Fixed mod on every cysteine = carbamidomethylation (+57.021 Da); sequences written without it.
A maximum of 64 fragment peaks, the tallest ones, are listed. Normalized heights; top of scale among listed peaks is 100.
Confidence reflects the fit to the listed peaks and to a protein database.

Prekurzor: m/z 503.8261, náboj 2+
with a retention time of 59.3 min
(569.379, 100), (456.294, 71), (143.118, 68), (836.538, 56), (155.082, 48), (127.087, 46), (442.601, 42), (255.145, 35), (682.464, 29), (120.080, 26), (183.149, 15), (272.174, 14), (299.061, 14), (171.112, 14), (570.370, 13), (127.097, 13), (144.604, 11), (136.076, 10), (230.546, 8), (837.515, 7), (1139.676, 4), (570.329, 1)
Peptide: GIGPLLALPR
P(correct): 99%
Next best: n/a
Molecular formula: C47H83N13O11; Calculated monoisotopic mass: 1005.6335 Da; Mass error: +4.1 ppm; Backbone bonds with an ion: 5 of 9; Order not shown by the fragments: G1-I2, G3-P4, A7-L8, P9-R10
Fragment assignments: 127.087: internal GP-CO | 143.118: a2 | 155.082: internal GP | 171.112: b2 | 255.145: y2-NH3 | 272.174: y2 | 456.294: y4 | 569.379: y5 | 682.464: y6 | 836.538: y8

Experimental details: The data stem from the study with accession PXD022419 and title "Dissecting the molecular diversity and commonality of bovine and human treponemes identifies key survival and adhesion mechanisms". Recorded for this sample: material: cell pellet. Cleavage enzyme: trypsin. Spectrometer: Q Exactive.